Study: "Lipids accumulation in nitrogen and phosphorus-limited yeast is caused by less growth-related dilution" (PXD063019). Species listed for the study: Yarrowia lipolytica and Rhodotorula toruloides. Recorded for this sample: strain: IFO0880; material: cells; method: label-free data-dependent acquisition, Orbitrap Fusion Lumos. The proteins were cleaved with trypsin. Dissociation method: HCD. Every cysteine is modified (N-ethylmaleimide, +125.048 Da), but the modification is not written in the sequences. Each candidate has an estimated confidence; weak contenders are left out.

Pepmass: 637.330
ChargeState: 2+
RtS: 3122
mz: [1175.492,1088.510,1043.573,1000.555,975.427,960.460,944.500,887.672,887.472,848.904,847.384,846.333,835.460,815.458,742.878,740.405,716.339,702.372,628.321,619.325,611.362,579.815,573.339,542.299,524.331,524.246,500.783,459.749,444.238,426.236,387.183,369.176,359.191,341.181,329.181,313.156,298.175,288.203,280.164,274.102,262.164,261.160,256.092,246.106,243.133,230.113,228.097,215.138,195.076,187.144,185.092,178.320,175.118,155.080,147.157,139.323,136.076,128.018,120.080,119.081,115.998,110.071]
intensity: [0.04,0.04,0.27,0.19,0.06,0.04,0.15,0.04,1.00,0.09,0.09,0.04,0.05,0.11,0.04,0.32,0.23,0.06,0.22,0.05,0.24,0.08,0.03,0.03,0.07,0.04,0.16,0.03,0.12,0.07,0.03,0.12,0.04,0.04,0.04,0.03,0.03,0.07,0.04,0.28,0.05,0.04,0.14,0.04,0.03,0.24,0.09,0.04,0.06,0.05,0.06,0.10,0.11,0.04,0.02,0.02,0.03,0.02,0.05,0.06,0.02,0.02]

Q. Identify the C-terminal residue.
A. Arginine, i.e. R.

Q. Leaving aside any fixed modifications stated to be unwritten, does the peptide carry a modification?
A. The answer is no.

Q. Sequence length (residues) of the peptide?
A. 11 residues in total.

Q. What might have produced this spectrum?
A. DGTIFESHVLR (99%)

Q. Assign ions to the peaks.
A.
  175.118 y1
  288.203 y2
  524.331 y4
  611.362 y5
  740.405 y6
  887.472 y7
  444.238 y7++
  1000.555 y8
  500.783 y8++
  579.815 y10++
  274.102 b3
  387.183 b4
  542.299 y9-H2O++
  256.092 b3-H2O
  369.176 b4-H2O
  246.106 a3
  359.191 a4
  628.321 parent-H2O++
  187.144 internal TI-CO
  215.138 internal TI
  261.160 internal IF
  110.071 imm. H
  120.080 imm. F

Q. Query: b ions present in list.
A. b3 and b4.

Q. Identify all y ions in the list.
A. y1, y2, y4, y5, y6, y7, y8 and y10.

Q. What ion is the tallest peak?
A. Peak at m/z 887.472, assigned y7: the last 7 residues (FESHVLR), charge 1+.

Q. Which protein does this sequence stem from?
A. non-specific serine/threonine protein kinase (RHTO0S_11e05644g, A0A061B902, Rhodotorula toruloides), residues 1307 to 1317; it is shared, with other genes numbering 2.